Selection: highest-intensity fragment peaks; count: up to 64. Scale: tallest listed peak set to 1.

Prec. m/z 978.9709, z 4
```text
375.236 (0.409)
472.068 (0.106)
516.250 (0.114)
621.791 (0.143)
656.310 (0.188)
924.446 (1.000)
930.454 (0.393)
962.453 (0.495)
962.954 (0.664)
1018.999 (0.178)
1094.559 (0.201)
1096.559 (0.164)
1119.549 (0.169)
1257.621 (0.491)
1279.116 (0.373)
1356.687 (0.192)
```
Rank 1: THSDSKPYGPTSVGLDFSLPGM(+15.99)EHVYGIPEHADSLR
Confidence in the match: 0.60
Lower-ranked matches: none found
Observed mass: 3911.854 Da
Peak assignments: 375.236: y3+, 656.310: b6+, 924.446: y8+, 930.454: y17-CH4SO++, 962.453: y17++, 962.954: y17++ iso1, 1018.999: y18++, 1094.559: y10+, 1257.621: y11+, 1356.687: y12+

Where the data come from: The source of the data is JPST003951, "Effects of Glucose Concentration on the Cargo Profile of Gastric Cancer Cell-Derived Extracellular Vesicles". Source organism: Mus musculus. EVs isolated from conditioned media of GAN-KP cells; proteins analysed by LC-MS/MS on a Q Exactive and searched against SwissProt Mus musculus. Sample conditions: strain: GAN-KP gastric cancer cells; material: extracellular vesicles from conditioned medium. Proteolytic enzyme: trypsin. The measurements were made on Q Exactive.